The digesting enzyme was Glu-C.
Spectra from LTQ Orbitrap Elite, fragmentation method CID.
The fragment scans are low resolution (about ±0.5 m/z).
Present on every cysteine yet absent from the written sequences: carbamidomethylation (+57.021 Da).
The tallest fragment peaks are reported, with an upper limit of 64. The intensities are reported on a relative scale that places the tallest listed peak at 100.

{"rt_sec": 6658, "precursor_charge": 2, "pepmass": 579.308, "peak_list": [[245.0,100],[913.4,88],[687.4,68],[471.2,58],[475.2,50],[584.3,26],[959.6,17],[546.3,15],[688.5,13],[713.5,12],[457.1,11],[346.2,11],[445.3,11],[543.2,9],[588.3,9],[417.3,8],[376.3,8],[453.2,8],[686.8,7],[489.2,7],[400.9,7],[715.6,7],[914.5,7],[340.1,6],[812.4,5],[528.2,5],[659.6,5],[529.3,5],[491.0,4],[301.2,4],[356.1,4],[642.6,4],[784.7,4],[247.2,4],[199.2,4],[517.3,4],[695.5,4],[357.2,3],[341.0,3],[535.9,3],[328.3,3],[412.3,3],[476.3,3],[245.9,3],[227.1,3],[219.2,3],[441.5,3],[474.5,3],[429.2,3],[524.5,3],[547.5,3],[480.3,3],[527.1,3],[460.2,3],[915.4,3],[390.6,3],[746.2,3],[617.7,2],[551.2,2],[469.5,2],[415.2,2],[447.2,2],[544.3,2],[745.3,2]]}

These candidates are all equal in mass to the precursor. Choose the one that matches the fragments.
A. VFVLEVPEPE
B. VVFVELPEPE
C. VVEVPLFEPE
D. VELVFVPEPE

B: VVFVELPEPE.

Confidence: 99%
What each peak is: y2+ (245.0) | y4+ (471.2) | y5+ (584.3) | y6+ (713.5) | y7+ (812.4) | y8+ (959.6) | b2+ (199.2) | b3+ (346.2) | b4+ (445.3) | b6+ (687.4) | b8+ (913.4) | y2-H2O+ (227.1) | y3-H2O+ (356.1) | y4-H2O+ (453.2) | b3-H2O+ (328.3) | a4+ (417.3) | a5+ (546.3) | b6+ M+1 (688.5) | b8+ M+1 (914.5)